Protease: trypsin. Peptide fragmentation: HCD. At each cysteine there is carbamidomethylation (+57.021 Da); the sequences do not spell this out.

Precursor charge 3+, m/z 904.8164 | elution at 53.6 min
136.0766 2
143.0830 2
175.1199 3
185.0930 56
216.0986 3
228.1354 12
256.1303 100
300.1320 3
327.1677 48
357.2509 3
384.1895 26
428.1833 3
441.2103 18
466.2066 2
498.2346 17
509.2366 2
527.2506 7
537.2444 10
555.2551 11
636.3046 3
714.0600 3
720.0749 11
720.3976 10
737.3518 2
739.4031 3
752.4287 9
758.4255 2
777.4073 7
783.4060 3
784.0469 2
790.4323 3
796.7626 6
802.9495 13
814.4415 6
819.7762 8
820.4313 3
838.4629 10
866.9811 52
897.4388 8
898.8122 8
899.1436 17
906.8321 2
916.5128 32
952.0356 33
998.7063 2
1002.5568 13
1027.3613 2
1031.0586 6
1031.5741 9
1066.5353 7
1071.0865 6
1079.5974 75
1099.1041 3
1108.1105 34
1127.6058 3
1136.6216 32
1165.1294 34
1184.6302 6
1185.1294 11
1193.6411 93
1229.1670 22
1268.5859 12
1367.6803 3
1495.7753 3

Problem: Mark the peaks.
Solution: {"immonium Y": 136.0766, "int(AA)": 143.0830, "y1": 175.1199, "b2": 185.0930, "a3": 228.1354, "b3": 256.1303, "b4": 327.1677, "b5": 384.1895, "b6": 441.2103, "b7": 498.2346, "b8-H2O": 537.2444, "b8": 555.2551, "y16^2": 752.4287, "y17^2": 802.9495, "y29^3": 819.7762, "y18^2": 838.4629, "y19^2": 866.9811, "precursor-H2O^3": 898.8122, "precursor-NH3^3": 899.1436, "y20^2": 916.5128, "y21^2": 952.0356, "y22^2": 1002.5568, "y23^2": 1031.0586, "y24-NH3^2": 1071.0865, "y24^2": 1079.5974, "y25-H2O^2": 1099.1041, "y25^2": 1108.1105, "y26-H2O^2": 1127.6058, "y26^2": 1136.6216, "y27^2": 1165.1294, "y28-H2O^2": 1184.6302, "y28-NH3^2": 1185.1294, "y28^2": 1193.6411, "y29^2": 1229.1670}

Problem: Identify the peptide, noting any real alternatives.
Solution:
* (ac)-AAAAGGGGPGTAVGATGSGIAAAAAGLAVYRR [confident, 99%]